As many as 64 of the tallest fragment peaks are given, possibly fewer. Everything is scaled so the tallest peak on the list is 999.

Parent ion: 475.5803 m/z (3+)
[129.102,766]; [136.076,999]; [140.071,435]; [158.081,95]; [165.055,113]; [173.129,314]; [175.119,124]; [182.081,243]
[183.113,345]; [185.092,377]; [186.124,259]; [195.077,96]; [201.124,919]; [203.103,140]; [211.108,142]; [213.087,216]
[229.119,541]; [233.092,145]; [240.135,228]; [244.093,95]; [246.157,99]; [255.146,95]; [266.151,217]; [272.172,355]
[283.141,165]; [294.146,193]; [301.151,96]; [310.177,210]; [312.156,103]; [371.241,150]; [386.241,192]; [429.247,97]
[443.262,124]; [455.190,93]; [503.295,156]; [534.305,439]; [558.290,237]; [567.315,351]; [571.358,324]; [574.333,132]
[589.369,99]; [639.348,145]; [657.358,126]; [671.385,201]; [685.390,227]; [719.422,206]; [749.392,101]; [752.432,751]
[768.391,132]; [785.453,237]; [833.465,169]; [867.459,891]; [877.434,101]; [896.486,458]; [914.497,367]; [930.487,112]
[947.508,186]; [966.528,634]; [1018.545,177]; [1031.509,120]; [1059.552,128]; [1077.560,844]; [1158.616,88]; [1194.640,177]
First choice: ETVEVDGKKEKY
Assignment confidence: 0.99
Mods: none
Calculated monoisotopic mass: 1423.7195 Da
Source protein: Elongation factor 2 (eef-2, P29691)
Position in protein: 96-107
Taxon: Caenorhabditis elegans
Precursor neutral mass: 1423.719 Da
Order not fixed by the main ion series: E1-T2, V3-E4, G7-K8, K9-E10
Peak assignments:
[129.102,766] (unknown); [136.076,999] (imm Y); [140.071,435] (unknown); [158.081,95] (unknown); [165.055,113] (unknown); [173.129,314] (unknown); [175.119,124] (unknown); [182.081,243] (y(1))
[183.113,345] (unknown); [185.092,377] (unknown); [186.124,259] (unknown); [195.077,96] (unknown); [201.124,919] (unknown); [203.103,140] (a(2)); [211.108,142] (y(3)-H2O++); [213.087,216] (b(2)-H2O)
[229.119,541] (unknown); [233.092,145] (unknown); [240.135,228] (unknown); [244.093,95] (unknown); [246.157,99] (unknown); [255.146,95] (unknown); [266.151,217] (unknown); [272.172,355] (unknown)
[283.141,165] (unknown); [294.146,193] (unknown); [301.151,96] (internal-DGK); [310.177,210] (y(2)); [312.156,103] (b(3)-H2O); [371.241,150] (unknown); [386.241,192] (internal-KKE); [429.247,97] (internal-DGKK)
[443.262,124] (internal-GKKE); [455.190,93] (unknown); [503.295,156] (unknown); [534.305,439] (unknown); [558.290,237] (unknown); [567.315,351] (y(4)); [571.358,324] (unknown); [574.333,132] (unknown)
[589.369,99] (unknown); [639.348,145] (y(11)-H2O++); [657.358,126] (unknown); [671.385,201] (unknown); [685.390,227] (unknown); [719.422,206] (unknown); [749.392,101] (unknown); [752.432,751] (y(6))
[768.391,132] (unknown); [785.453,237] (unknown); [833.465,169] (unknown); [867.459,891] (y(7)); [877.434,101] (unknown); [896.486,458] (unknown); [914.497,367] (unknown); [930.487,112] (unknown)
[947.508,186] (unknown); [966.528,634] (y(8)); [1018.545,177] (unknown); [1031.509,120] (unknown); [1059.552,128] (unknown); [1077.560,844] (y(9)-H2O); [1158.616,88] (unknown); [1194.640,177] (y(10))

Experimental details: Sample origin: Caenorhabditis elegans. Sample conditions: strain: syp-4::ha(ie29); gfp::cosa-1(meIs8); genotype: HA-tagged SYP-4, GFP-tagged COSA-1; material: meiotic nuclei from germline; time: young adult (48 hours after L1); medium: peptone-enriched nematode growth medium with E. coli OP50; treatment: bait: anti-HA antibody (SYP-4::HA); extract: anti-HA immunoprecipitation, in-gel digestion. Proteolysis: chymotrypsin.